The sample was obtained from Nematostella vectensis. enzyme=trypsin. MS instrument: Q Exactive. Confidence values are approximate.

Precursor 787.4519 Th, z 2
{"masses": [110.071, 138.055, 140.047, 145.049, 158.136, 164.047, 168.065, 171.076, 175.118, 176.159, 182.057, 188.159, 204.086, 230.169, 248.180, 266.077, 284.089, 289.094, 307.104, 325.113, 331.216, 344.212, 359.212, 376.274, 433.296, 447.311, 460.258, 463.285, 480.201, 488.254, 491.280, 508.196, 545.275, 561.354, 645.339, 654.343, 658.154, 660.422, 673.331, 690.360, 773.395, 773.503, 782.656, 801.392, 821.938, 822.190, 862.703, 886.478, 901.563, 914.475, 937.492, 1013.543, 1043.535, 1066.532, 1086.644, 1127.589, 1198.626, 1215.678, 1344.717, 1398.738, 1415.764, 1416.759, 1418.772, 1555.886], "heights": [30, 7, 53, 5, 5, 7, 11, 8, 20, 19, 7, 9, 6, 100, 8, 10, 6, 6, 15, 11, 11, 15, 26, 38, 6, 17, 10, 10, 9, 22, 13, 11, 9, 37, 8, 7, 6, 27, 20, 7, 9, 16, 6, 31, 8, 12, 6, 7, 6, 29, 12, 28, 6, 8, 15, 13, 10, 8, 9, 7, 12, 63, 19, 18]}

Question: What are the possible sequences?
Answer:
  (tmt)-EEGQQLVNAK(tmt), 99%

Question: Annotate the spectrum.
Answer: y1 376.274, y2 447.311, y3 561.354, y4 660.422, y5 773.503, y6 901.563, y8 1086.644, y9 1215.678, b1 359.212, b2 488.254, b3 545.275, b4 673.331, b5 801.392, b6 914.475, b7 1013.543, b8 1127.589, b9 1198.626, a1 331.216, a2 460.258, a4 645.339, a5 773.395, a6 886.478, whole tag 230.169

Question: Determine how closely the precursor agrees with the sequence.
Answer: Calculated m/z: 787.4511; error: +1.0 ppm.